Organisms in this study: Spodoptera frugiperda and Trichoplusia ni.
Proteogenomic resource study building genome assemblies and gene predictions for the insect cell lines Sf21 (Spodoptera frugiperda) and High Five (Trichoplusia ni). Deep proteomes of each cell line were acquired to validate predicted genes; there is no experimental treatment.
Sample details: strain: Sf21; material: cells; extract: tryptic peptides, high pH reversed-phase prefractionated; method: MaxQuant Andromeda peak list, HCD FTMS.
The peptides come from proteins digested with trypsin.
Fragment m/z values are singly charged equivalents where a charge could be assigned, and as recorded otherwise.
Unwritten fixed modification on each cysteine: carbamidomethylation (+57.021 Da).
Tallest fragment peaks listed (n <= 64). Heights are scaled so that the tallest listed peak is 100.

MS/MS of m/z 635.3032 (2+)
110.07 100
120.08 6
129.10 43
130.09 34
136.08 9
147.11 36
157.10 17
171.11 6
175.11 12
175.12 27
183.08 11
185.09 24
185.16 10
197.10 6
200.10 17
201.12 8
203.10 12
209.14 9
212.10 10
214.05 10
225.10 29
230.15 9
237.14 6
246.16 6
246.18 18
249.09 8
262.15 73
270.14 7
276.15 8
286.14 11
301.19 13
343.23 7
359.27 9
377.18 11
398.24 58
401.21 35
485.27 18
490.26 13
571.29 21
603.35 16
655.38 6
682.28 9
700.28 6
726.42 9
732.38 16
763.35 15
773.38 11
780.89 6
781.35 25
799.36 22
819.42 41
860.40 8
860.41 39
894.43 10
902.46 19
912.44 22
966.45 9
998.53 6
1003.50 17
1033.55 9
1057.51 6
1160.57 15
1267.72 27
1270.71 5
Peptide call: TTTM[Oxidation]SEILDSR (confidence 0.99)
Elemental formula: C50H88N14O22S
Error: +0.0 ppm
Intensity explained: 26%
Backbone bonds with an ion: 9 of 10
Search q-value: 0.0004
Observed mass: 1268.592 Da
Stretches of unproven order: none
Fragment matches: 262.15 [y2+]; 819.42 [y7+]; 175.12 [y1+]; 185.09 [b2-H2O+]; 902.46 [y8-CH4SO+]; 1003.50 [y9-CH4SO+]; 603.35 [y5+]; 732.38 [y6+]; 490.26 [y4+]; 175.11 [a2+]; 203.10 [b2+]; 286.14 [b3-H2O+]; 377.18 [y3+]; 966.45 [y8+]